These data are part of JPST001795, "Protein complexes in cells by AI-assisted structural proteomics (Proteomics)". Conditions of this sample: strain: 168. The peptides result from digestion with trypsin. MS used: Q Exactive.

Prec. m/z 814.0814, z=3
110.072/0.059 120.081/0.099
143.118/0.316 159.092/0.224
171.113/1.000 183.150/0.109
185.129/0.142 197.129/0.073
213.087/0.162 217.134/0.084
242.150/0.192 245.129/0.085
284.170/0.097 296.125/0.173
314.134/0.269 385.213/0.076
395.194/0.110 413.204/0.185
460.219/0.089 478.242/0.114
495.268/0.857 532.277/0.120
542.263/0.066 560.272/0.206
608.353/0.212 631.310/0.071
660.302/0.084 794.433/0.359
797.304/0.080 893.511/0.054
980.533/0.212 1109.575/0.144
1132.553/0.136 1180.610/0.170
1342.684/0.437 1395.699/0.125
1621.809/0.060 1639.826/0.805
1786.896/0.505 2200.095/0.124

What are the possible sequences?
1. VAAPDTVFPFSQAESVWLPNHK (0.99)

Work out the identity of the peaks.
284.170 y2 +HK, 495.268 y4 +PN, 608.353 y5 +L, 794.433 y6 +W, 980.533 y8 +SV, 1109.575 y9 +E, 1180.610 y10 +A, 1395.699 y12 +SQ, 1639.826 y14 +PF, 1786.896 y15 +F, 171.113 b2 +VA, 242.150 b3 +A, 478.242 y4-NH3, 1621.809 y14-H2O, 143.118 a2, 213.087 internal PD, 217.134 internal FP-CO, 245.129 internal FP, 296.125 internal PDT-H2O, 314.134 internal PDT, 413.204 internal PDTV, 460.219 internal PFSQ, 560.272 internal PDTVF, 660.302 internal PFSQAE, 110.072 immonium H, 120.081 immonium F, 159.092 immonium W